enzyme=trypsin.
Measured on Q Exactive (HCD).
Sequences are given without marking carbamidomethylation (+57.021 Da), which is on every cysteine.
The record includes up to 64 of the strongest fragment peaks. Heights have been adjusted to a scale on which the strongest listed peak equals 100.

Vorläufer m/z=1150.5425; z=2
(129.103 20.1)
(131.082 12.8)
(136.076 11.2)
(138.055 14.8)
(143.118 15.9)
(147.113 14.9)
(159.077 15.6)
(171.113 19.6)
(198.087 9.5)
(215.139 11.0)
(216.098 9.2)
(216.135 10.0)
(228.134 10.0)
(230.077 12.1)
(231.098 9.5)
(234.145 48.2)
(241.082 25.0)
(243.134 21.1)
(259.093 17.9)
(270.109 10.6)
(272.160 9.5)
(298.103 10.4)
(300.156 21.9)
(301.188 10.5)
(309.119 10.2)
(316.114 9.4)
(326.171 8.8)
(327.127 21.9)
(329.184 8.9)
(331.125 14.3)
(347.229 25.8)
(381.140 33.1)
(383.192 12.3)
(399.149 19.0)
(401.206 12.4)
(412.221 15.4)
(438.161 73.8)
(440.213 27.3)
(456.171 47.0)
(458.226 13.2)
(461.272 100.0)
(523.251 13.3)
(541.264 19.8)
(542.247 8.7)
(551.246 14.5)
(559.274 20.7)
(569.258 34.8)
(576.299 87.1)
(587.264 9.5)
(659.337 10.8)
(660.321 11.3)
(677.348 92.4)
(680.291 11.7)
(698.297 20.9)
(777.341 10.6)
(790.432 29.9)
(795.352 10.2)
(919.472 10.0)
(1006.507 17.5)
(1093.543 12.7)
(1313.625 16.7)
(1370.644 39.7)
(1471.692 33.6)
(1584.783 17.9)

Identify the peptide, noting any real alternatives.
EEGTGLELTGYGSSEITN[Deamidated]NLSK 90% or EEGTGLELTGYGSSEITNN[Deamidated]LSK 10%

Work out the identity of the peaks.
{"461.27": "y4", "677.35": "y6", "576.30": "y5", "234.15": "y2", "456.17": "b5-H2O", "1370.64": "y13", "569.26": "b6-H2O", "1471.69": "y14", "790.43": "y7", "347.23": "y3", "241.08": "b2-H2O", "300.16": "int GLE", "243.13": "int LE", "698.30": "b7-H2O", "559.27": "y5-NH3", "129.10": "y1-H2O", "171.11": "int GL", "399.15": "b4-H2O", "1584.78": "y15", "259.09": "b2", "1006.51": "y9", "1313.63": "y12", "143.12": "int GL-CO", "159.08": "int GT", "147.11": "y1", "331.13": "int TN[Deamidated]N", "131.08": "int GT-CO", "1093.54": "y10", "401.21": "int TGLE", "230.08": "int N[Deamidated]N", "660.32": "y6-NH3", "136.08": "imm. Y", "215.14": "int LT", "659.34": "y6-H2O", "298.10": "b3-H2O", "919.47": "y8", "228.13": "int NL", "216.14": "y2-H2O", "587.26": "b6", "272.16": "int TGL", "198.09": "int GTG-H2O", "231.10": "a2", "316.11": "b3", "216.10": "int GTG", "329.18": "int GTGL"}

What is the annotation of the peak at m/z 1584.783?
For m/z 1584.783, the assignment is y15: the last 15 residues (LTGYGSSEITNNLSK), charge 1+.

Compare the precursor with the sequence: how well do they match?
Using the theoretical m/z of 1150.5424, one obtains an error of +0.1 ppm.